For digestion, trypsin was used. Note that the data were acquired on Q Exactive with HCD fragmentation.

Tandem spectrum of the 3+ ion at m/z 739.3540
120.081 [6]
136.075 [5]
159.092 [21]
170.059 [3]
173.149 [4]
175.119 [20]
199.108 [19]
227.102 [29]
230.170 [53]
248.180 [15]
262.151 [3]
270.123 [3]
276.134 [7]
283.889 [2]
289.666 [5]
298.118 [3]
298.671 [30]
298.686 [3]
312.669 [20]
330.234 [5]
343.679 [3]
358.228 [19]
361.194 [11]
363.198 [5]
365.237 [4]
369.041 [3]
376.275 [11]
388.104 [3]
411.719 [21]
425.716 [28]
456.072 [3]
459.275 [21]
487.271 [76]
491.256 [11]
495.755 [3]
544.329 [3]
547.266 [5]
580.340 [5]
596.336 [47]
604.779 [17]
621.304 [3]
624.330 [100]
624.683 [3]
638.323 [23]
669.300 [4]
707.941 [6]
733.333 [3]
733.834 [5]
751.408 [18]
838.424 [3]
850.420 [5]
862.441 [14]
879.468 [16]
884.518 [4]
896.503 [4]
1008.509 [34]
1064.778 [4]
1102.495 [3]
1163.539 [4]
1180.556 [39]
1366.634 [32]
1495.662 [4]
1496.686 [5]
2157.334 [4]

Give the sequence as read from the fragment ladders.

Precursor m/z 739.3540, charge 3+, neutral mass 2215.040 Da.

y series read C-terminus first; origin at water plus a proton (19.018):
y1 175.119: +156.101 = R
y2 262.151: +87.032 = S
y3 363.198: +101.047 = T
y4 491.256: +128.058 = Q
y5 638.323: +147.067 = F
y6 751.408: +113.085 = L/I
y7 879.468: +128.060 = Q
y8 1008.509: +129.041 = E
y10 1180.556: +172.047 = a gap that fits D + G (order open)
y11 1366.634: +186.078 = W
Step from the final y ion to the whole peptide (MH+): 849.41 = residues left unassigned

b ladder (N-terminus first), start = proton (1.007):
b1 358.228: +357.221 = Q with the terminal +229.16
b2 487.271: +129.043 = E
b3 624.330: +137.059 = H
b5 850.420: +226.090 = a gap that fits E + P (order open)

These steps get as far as (+229.16)-QEH<gap 226.090>W<gap 172.047>EQLFQTSR, leaving the gaps open. L = Leu or Ile.

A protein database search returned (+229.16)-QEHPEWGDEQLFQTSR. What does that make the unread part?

The gap of 226.090 is PE, calculated 226.095.
The gap of 172.047 is GD, calculated 172.048.
Total: 2215.050 Da calculated, 2215.040 Da from the precursor.

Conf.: 99%
Assigned peaks:
* 175.12 = y1
* 262.15 = y2
* 363.20 = y3
* 491.26 = y4
* 638.32 = y5
* 751.41 = y6
* 879.47 = y7
* 1008.51 = y8
* 1180.56 = y10
* 1366.63 = y11
* 358.23 = b1
* 487.27 = b2
* 624.33 = b3
* 312.67 = b3²⁺
* 361.19 = b4²⁺
* 850.42 = b5
* 425.72 = b5²⁺
* 547.27 = b7²⁺
* 604.78 = b8²⁺
* 669.30 = b9²⁺
* 733.33 = b10²⁺
* 621.30 = y5-NH3
* 862.44 = y7-NH3
* 495.76 = y8-H2O²⁺
* 1163.54 = y10-NH3
* 330.23 = a1
* 459.28 = a2
* 596.34 = a3
* 199.11 = PE-CO internal
* 227.10 = PE internal
* 276.13 = FQ internal
* 120.08 = imm(F)
* 159.09 = imm(W)
* 230.17 = whole tag
* 733.83 = b10²⁺ 13C